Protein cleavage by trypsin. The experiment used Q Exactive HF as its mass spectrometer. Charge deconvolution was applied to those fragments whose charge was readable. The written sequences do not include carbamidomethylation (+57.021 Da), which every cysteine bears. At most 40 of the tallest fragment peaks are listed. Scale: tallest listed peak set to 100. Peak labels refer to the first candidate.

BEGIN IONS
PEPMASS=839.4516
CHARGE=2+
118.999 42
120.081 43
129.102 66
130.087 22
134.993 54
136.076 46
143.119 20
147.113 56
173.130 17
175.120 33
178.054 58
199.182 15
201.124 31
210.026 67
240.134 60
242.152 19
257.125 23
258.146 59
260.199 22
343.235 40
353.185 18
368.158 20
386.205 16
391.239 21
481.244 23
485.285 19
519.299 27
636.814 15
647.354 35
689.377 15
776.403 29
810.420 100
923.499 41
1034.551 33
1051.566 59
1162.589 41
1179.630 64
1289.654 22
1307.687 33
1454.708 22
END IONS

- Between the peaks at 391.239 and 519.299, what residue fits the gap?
  It works out to 128.060, which fits glutamine (Q) (residue mass 128.059).

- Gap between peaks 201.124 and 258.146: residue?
  Spacing 57.022 -> glycine (G), residue mass 57.021.

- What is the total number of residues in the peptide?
  Peptide length = 14 residues.

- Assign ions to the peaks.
  y1+ +K (147.11), y2+ +L (260.20), y3+ +M (391.24), y4+ +Q (519.30), y5+ +Q (647.35), y6+ +Y (810.42), y7+ +L (923.50), y8+ +Q (1051.57), y9+ +Q (1179.63), y10+ +Q (1307.69), b2+ +LS (201.12), b3+ +G (258.15), y1-H2O+ (129.10), y1-NH3+ (130.09), y8-NH3+ (1034.55), y9-NH3+ (1162.59), b3-H2O+ (240.13), a2+ (173.13), internal-LQ (242.15), internal-QQ (257.13), internal-SGLQ (386.21), immonium Y (136.08)

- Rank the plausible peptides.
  {"LSGLQQQLYQQMLK": "almost certain"}

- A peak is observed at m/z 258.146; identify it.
  The peak at m/z 258.146 comes from b3+, that is, the first 3 residues (LSG), charge 1+.

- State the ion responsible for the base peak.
  m/z 810.420 corresponds to y6+, i.e. the last 6 residues (YQQMLK), charge 1+.

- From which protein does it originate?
  Nuclear protein STH1/NPS1 (STH1, P32597, Saccharomyces cerevisiae), residues 718 to 731.